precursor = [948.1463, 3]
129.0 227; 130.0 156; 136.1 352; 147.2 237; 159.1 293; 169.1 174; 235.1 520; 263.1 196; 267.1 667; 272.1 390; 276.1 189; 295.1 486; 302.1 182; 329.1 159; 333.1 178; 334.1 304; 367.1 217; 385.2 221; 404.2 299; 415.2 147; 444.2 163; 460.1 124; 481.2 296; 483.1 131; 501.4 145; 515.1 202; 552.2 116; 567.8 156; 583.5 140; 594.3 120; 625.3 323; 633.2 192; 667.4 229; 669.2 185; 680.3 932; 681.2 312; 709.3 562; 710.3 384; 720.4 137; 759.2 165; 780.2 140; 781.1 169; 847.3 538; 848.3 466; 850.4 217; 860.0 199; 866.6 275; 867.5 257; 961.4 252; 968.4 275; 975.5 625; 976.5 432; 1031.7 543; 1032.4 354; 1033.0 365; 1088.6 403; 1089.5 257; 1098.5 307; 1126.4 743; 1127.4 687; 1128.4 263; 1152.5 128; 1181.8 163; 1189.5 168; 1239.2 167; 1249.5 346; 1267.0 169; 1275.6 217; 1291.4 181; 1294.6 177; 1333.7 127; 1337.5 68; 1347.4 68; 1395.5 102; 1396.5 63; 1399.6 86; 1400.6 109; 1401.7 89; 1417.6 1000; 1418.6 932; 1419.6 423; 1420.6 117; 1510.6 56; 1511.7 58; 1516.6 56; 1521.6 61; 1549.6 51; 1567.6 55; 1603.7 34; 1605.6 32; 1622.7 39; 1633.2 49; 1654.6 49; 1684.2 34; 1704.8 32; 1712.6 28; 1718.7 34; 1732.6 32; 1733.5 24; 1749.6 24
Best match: FFADWLISMGASVPAPTNKEPPTHTK
How sure: very high, 99%
Next best: n/a
Precursor error: +0.4 ppm; Explained intensity: 43%; Cleavages seen: 16 of 25; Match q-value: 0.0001; Protein: MGC78939 protein (st13.S, Q6DEC8); Protein positions: 30-55; Organism: Xenopus laevis; Order taken from the database: S8-M9, G10-A11, P14-A15, T17-E20, P22-T23, H24-T25
Annotation:
147.2: y1
385.2: y3
583.5: y5
680.3: y6
1152.5: y10
1249.5: y11
625.3: y11²⁺
1417.6: y13
709.3: y13²⁺
1516.6: y14
759.2: y14²⁺
1603.7: y15
866.6: y17²⁺
975.5: y19²⁺
1031.7: y20²⁺
1088.6: y21²⁺
1181.8: y22²⁺
1239.2: y23²⁺
295.1: b2
481.2: b4
667.4: b5
780.2: b6
129.0: y1-H2O
367.1: y3-H2O
1400.6: y13-NH3
267.1: a2
159.1: imm W
681.2: y6 iso1
1401.7: y13-NH3 iso1
1418.6: y13 iso1

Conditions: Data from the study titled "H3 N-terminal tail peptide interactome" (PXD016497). The analysed material came from Xenopus laevis. For digestion, trypsin was used. Peptides were fragmented with HCD and the spectra were recorded on Orbitrap Fusion. MS2 resolution: low (0.5 m/z tolerance).